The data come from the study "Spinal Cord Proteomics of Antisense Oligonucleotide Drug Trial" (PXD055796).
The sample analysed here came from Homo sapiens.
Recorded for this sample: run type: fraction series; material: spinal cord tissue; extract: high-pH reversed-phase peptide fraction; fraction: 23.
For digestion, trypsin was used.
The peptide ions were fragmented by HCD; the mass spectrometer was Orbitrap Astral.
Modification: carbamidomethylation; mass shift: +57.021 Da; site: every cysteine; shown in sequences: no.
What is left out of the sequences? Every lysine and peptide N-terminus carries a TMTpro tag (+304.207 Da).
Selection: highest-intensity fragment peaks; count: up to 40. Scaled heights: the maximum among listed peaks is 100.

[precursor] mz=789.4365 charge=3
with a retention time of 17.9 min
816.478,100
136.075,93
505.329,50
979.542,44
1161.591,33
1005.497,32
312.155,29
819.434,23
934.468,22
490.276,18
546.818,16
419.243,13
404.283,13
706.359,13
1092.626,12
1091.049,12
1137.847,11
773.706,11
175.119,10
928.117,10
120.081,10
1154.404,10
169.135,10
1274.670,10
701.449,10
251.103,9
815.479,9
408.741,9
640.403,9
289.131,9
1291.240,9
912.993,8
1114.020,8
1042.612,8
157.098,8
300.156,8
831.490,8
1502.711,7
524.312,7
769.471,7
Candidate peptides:
#1 VTPVDYLLGVADLTGELMR, 0.99
PTMs: only the fixed ones
Elemental formula: C100[13C]7H177N23[15N]2O32S
Calculated mass: 2365.2888 Da
Precursor mass error: -0.5 ppm
Share of listed intensity explained: 72%
Cleavages seen: 13 of 18
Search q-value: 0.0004
Organism: Homo sapiens
Precursor neutral mass: 2365.288 Da
Order taken from the database: P3-V4, G9-V10, T14-E16, L17-M18
Ions assigned: b5 = 816.478 | immonium Y = 136.075 | b2 = 505.329 | b6 = 979.542 | y11 = 1161.591 | y9 = 1005.497 | internal PVD = 312.155 | y7 = 819.434 | y8 = 934.468 | y3 = 419.243 | b1 = 404.283 | y6 = 706.359 | b7 = 1092.626 | y1 = 175.119 | y12 = 1274.670 | b4 = 701.449 | y2-NH3 = 289.131 | internal GV = 157.098 | internal ADL = 300.156